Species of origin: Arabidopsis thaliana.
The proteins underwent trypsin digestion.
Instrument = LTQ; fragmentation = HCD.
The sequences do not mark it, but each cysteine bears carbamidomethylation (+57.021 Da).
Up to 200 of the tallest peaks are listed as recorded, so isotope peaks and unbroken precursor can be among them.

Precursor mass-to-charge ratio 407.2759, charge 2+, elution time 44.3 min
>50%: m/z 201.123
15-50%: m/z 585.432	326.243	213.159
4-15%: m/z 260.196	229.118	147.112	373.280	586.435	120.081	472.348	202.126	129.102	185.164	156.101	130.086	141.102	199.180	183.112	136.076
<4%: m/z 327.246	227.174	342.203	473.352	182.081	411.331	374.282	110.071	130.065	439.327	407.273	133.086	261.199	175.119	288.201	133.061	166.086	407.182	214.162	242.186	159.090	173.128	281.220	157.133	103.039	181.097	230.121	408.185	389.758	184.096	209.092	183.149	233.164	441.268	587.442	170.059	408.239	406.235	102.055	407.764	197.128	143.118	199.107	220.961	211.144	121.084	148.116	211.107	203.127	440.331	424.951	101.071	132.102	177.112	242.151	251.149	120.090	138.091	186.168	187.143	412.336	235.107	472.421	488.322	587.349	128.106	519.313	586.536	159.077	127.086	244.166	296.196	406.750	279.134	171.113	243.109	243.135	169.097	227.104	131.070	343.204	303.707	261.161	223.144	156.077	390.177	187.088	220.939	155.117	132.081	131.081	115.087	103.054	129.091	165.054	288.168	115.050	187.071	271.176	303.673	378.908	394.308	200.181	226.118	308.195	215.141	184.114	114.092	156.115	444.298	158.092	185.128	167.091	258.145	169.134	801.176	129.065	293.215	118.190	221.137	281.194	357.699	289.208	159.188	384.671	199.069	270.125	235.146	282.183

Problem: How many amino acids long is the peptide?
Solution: Its length is 7 residues.

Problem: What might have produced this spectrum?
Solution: DILVLIK (95%)

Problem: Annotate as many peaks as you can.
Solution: 129.102 = y1-H2O; 130.086 = y1-NH3; 147.112 = y1; 148.116 = y1 iso1; 185.164 = internal-LV-CO; 186.168 = internal-LV-CO iso1; 199.180 = internal-IL-CO; 200.181 = internal-IL-CO iso1; 201.123 = a2; 202.126 = a2 iso1; 203.127 = a2 iso2; 211.107 = b2-H2O; 213.159 = internal-LV; 214.162 = internal-LV iso1; 227.174 = internal-IL; 229.118 = b2; 230.121 = b2 iso1; 242.186 = y2-H2O; 260.196 = y2; 261.199 = y2 iso1; 326.243 = internal-ILV; 327.246 = internal-ILV iso1; 342.203 = b3; 343.204 = b3 iso1; 373.280 = y3; 374.282 = y3 iso1; 407.273 = precursor^2; 439.327 = internal-ILVL; 440.331 = internal-ILVL iso1; 441.268 = b4; 472.348 = y4; 473.352 = y4 iso1; 585.432 = y5; 586.435 = y5 iso1; 587.442 = y5 iso2

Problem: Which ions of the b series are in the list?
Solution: b2, b3 and b4.